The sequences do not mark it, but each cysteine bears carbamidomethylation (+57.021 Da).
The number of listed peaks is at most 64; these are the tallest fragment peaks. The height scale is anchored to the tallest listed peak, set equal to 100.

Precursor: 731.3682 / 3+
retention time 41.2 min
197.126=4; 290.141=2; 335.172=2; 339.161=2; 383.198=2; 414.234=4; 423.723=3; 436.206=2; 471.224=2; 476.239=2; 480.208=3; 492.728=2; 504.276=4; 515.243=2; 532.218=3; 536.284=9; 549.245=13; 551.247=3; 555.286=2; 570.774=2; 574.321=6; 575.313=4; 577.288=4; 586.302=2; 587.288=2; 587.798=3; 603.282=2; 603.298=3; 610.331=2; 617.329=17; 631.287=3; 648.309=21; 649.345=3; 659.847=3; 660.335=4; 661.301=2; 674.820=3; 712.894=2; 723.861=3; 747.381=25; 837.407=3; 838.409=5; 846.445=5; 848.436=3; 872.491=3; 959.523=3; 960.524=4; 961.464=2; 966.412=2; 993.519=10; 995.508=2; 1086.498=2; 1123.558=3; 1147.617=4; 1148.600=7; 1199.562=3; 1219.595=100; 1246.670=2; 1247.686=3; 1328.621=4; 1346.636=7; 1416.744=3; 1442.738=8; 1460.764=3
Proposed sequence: LMTARPDEDGLFVVVNGACK [very likely, 90%]
Modifications: only the fixed ones | Calculated mass: 2191.0766 Da | Error: +2.8 ppm | Share of listed intensity explained: 27% | Bond coverage: 7 of 19 | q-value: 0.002 | Measured neutral mass: 2191.083 Da | Residues the ladder does not order: L1-D9, N16-K20
Annotation:
y7	747.381
y6	648.309
y5	549.245
y9	993.519
b12	1346.636
y8	846.445
b12-H2O	1328.621
b11	1199.562
y5-NH3	532.218
y6-NH3	631.287
y8 2+	423.723
b10	1086.498
b9 2+	515.243

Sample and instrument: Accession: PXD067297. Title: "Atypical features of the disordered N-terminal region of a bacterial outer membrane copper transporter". Sample from Caulobacter vibrioides NA1000. Sample conditions: strain: NA1000; medium: PYE. Proteolysis: trypsin. The experiment used timsTOF Pro as its mass spectrometer.